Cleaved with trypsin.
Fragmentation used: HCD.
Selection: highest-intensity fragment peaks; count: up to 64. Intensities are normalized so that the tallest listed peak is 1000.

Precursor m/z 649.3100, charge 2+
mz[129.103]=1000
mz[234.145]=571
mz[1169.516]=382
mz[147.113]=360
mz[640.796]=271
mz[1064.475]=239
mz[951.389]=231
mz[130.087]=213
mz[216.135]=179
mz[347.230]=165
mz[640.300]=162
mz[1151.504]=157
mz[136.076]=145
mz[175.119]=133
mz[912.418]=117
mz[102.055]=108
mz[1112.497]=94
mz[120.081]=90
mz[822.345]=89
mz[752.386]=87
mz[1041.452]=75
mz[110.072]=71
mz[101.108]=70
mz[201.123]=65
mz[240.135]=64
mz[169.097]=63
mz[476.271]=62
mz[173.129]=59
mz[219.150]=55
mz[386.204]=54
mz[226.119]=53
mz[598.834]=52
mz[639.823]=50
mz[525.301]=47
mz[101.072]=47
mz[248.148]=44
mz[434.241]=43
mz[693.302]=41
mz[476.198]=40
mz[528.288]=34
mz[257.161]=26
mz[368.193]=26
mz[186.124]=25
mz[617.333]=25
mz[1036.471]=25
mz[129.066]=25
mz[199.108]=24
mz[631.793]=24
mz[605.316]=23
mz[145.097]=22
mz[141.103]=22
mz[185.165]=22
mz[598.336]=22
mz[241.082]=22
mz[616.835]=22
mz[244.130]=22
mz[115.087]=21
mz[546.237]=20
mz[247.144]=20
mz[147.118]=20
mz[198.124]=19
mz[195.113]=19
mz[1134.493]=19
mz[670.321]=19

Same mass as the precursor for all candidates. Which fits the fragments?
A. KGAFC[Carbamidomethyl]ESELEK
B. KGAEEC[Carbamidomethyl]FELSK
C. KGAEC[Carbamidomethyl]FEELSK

Candidate C: KGAEC[Carbamidomethyl]FEELSK. b and y ions matched to peaks: 9 for A, 16 for B and 20 for C.

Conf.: 99%
Ion assignments: 147.11 (y1), 234.15 (y2), 347.23 (y3), 476.27 (y4), 605.32 (y5), 752.39 (y6), 912.42 (y7), 1041.45 (y8), 1112.50 (y9), 1169.52 (y10), 186.12 (b2), 257.16 (b3), 386.20 (b4), 546.24 (b5), 693.30 (b6), 822.35 (b7), 951.39 (b8), 476.20 (b8²⁺), 1064.48 (b9), 1151.50 (b10), 129.10 (y1-H2O), 130.09 (y1-NH3), 216.14 (y2-H2O), 169.10 (b2-NH3), 240.14 (b3-NH3), 368.19 (b4-H2O), 101.11 (a1), 640.30 (parent-H2O²⁺), 640.80 (parent-NH3²⁺), 101.07 (int. GA-CO), 129.07 (int. GA), 173.13 (int. LS-CO), 201.12 (int. LS), 102.06 (E immonium), 120.08 (F immonium)